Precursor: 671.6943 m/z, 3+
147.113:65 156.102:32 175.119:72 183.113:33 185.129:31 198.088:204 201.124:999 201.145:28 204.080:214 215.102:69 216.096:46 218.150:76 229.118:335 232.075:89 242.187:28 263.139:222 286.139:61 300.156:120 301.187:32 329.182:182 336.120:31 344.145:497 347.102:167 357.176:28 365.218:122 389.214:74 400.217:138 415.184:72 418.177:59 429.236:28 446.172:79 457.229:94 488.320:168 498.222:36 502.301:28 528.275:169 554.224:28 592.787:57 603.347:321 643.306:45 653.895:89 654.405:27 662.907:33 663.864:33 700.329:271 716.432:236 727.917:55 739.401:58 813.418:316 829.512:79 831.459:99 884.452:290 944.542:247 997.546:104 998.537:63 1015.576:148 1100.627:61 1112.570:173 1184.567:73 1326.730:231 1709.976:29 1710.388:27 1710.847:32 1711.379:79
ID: C(cam)ADVLKPEGVDLIDVLTR (prob. 99%)
Modified residues: carbamidomethylation on C1; Mass error: -0.1 ppm; Backbone bonds with an ion: 12 of 17; Measured neutral mass: 2012.061 Da; Order not shown by the fragments: C1-A2, P7-E8, G9-V10, V15-T17
Peak labels:
y1: 175.119
y4: 488.320
y5: 603.347
y6: 716.432
y7: 829.512
y8: 944.542
y10: 1100.627
y12: 1326.730
y12 2+: 663.864
y13 2+: 727.917
b2: 232.075
b3: 347.102
b4: 446.172
b8 2+: 457.229
b11: 1184.567
b11 2+: 592.787
a2: 204.080
a4: 418.177
int. ADV: 286.139
int. DVLT: 429.236
int. PEGVD: 498.222

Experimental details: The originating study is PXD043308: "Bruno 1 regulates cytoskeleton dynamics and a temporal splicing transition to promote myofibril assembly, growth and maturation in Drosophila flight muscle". This one is from Drosophila melanogaster. Conditions of this sample: material: flight muscle. Digestion protease: trypsin. Instrument = Q Exactive HF; fragmentation = HCD.